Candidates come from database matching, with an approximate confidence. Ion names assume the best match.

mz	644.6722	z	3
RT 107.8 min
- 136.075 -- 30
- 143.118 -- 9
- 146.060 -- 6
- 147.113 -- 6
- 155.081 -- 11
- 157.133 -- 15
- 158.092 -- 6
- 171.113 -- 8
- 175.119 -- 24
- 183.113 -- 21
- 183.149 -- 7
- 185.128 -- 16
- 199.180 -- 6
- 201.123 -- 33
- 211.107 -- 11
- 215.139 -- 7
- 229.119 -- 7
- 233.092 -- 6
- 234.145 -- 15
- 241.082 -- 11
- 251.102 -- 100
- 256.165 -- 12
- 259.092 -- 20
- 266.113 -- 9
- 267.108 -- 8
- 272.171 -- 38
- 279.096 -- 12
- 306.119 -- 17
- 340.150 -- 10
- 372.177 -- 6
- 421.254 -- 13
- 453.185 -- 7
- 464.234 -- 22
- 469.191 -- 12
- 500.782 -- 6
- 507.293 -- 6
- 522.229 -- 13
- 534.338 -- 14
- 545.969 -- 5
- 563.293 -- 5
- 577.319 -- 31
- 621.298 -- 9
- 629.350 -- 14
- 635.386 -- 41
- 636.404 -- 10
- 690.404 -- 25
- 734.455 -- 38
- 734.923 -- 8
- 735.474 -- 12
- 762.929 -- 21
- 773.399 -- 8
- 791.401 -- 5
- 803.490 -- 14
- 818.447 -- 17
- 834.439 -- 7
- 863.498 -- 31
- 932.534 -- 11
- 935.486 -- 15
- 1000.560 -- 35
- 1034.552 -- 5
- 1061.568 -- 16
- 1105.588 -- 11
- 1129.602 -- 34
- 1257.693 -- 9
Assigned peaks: 175.119 y1 | 421.254 y3 | 534.338 y4 | 635.386 y5 | 734.455 y6 | 863.498 y7 | 1000.560 y8 | 500.782 y8++ | 1129.602 y9 | 1257.693 y10 | 629.350 y10++ | 762.929 y13++ | 279.096 b2 | 158.092 y1-NH3 | 818.447 y14-NH3++ | 251.102 a2 | 155.081 int(GP) | 183.113 int(VT-H2O) | 201.123 int(VT) | 211.107 int(EV-H2O) | 215.139 int(TI) | 229.119 int(EV) | 267.108 int(EH) | 136.075 immonium Y
Sequence: DYQGPLKEHEVTIFVR via the M+1 peak, 90%
Mods: none
Intensity explained: 53%
Observed mass: 1930.995 Da (M+1 peak)
Residues whose order the peaks leave open: D1-Y2, G4-L6, F14-V15

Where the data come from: This one is from Homo sapiens. Conditions of this sample: material: colon mucosa biopsy; clinical group: rheumatoid arthritis, gastrointestinal healthy; method: label-free LC-MS/MS, Q Exactive Plus, positive DDA. The proteins underwent trypsin digestion. The peptide ions were fragmented by HCD.